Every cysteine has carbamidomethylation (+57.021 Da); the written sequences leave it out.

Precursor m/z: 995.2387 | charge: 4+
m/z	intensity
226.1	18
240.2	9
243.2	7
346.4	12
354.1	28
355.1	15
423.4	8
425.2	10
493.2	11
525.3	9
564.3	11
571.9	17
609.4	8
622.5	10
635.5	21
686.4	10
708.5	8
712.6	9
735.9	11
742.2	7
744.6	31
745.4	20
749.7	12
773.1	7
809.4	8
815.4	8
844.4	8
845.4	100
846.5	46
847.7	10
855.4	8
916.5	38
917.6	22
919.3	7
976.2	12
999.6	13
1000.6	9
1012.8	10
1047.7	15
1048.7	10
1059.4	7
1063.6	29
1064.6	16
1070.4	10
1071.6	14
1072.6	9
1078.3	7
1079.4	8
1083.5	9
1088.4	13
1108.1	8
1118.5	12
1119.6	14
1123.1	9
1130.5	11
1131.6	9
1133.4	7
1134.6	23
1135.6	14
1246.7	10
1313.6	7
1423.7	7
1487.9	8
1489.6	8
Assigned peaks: 493.2 (y5) | 564.3 (y6 +A) | 635.5 (y7 +A) | 845.4 (y9 +PI) | 423.4 (y9²⁺) | 916.5 (y10 +A) | 1063.6 (y11 +M[Oxidation]) | 1134.6 (y12 +A) | 1487.9 (y15 +PQQ) | 744.6 (y15²⁺) | 686.4 (b6) | 815.4 (b7 +E) | 1130.5 (b10 +MLA) | 609.4 (b11²⁺ +S) | 919.3 (b17²⁺) | 1313.6 (b12-NH3) | 1123.1 (b22-H2O²⁺) | 846.5 (y9 M+1) | 917.6 (y10 M+1) | 1064.6 (y11 M+1) | 1131.6 (b10 M+1) | 1135.6 (y12 M+1)
Top hit: VDKETLEMLASLGM[Oxidation]SDTPGISAVEPQQAM[Oxidation]APIAAFGGGR
Probability: 0.85
Could also be: none
Modifications: oxidation on M14 and oxidation on M29; Molecular formula: C169H277N45O59S3; Calculated mass: 3976.9220 Da; Mass error: +0.9 ppm; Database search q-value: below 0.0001; Protein's organism: Arabidopsis thaliana

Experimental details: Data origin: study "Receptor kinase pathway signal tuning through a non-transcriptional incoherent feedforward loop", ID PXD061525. Species: Arabidopsis thaliana. Digestion of the proteins employed trypsin. Instrument of acquisition: Orbitrap Fusion. Low-resolution MS/MS; allow 0.5 m/z on fragment masses.